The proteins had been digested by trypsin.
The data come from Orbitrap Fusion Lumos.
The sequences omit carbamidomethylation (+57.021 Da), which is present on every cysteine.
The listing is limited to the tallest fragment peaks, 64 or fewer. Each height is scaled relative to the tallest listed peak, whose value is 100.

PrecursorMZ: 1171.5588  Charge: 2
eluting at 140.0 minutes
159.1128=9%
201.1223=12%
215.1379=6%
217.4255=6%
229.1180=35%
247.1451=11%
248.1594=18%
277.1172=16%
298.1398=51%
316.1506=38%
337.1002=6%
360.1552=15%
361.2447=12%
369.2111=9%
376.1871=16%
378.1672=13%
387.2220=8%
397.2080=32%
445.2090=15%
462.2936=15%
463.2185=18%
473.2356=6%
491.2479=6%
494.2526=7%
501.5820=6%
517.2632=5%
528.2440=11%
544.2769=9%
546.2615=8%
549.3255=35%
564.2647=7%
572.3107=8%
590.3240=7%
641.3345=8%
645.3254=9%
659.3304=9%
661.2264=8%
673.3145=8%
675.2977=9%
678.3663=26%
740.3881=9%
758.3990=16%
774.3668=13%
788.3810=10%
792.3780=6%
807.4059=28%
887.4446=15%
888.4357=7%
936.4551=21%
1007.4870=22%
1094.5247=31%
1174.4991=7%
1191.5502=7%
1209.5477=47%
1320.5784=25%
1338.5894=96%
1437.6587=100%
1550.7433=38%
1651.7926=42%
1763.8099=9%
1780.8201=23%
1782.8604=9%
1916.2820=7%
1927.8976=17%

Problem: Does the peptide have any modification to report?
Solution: Negative.

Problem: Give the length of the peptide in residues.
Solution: 21 residues in total.

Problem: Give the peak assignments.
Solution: y2 (248.1594); y3 (361.2447); y4 (462.2936); y5 (549.3255); y6 (678.3663); y7 (807.4059); y8 (936.4551); y9 (1007.4870); y10 (1094.5247); y11 (1209.5477); y12 (1338.5894); y13 (1437.6587); y14 (1550.7433); y15 (1651.7926); y16 (1780.8201); y17 (1927.8976); b2 (229.1180); b3 (316.1506); b7 (792.3780); y12-H2O (1320.5784); y16-NH3 (1763.8099); b3-H2O (298.1398); b4-H2O (397.2080); b5-H2O (544.2769); b6-H2O (673.3145); b7-H2O (774.3668); b8-H2O (887.4446); a2 (201.1223); int(TL) (215.1379); int(VF) (247.1451); int(FE) (277.1172); int(FET-H2O) (360.1552); int(VFE) (376.1871); int(FET) (378.1672); int(ESVF) (463.2185); int(FETL) (491.2479)

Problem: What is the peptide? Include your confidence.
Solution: VESVFETLVEDSAEEESTLTK
ID confidence: near certain

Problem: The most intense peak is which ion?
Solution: It is y13 at m/z 1437.6587: the last 13 residues (VEDSAEEESTLTK), charge 1+.

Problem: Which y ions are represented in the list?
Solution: y2, y3, y4, y5, y6, y7, y8, y9, y10, y11, y12, y13, y14, y15, y16 and y17.

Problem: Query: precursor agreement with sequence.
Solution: Computed m/z 1171.5603, giving -1.3 ppm error.